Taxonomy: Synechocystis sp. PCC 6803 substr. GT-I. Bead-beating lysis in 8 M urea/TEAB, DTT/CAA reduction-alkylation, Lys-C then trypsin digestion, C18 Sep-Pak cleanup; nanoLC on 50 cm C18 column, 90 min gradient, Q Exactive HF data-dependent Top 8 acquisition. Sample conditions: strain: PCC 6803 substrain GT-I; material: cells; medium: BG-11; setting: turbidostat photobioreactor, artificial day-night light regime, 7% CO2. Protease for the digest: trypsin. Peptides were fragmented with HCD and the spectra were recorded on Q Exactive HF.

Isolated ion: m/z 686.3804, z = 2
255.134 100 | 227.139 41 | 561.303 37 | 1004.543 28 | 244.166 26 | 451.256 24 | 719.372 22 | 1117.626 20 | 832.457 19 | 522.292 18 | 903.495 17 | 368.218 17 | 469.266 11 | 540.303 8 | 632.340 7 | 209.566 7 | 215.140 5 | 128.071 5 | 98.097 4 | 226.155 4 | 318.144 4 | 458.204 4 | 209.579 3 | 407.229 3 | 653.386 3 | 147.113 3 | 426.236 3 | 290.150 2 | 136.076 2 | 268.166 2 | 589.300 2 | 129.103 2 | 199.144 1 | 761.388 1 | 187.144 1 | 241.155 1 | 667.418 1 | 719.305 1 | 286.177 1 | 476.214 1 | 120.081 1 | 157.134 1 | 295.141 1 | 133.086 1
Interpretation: (+26)-VEITAISAPGYPK [85%]
Modifications: an acetaldehyde adduct on the N-terminus
Monoisotopic mass: 1370.7446 Da
Error: +1.2 ppm
Explained intensity: 92%
Bond coverage: 10 of 12
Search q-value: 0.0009
Protein match: Phycobilisome 32.1 kDa linker polypeptide, phycocyanin-associated, rod 1 (cpcC1, P73203)
Observed mass: 1370.746 Da
Order taken from the database: V1-E2, P9-G10
Matched peaks: a1 98.097; y1-H2O 129.103; imm. Y 136.076; y1 147.113; internal IT-CO 187.144; internal IT 215.140; y2-H2O 226.155; a2 227.139; y2 244.166; b2 255.134; internal ITA-H2O 268.166; internal ITA 286.177; internal PGY 318.144; b3 368.218; y3 407.229; b4-H2O 451.256; b4 469.266; b5-H2O 522.292; b5 540.303; y5 561.303; y6 632.340; b6 653.386; y7 719.372; y8 832.457; y9 903.495; y10 1004.543; y11 1117.626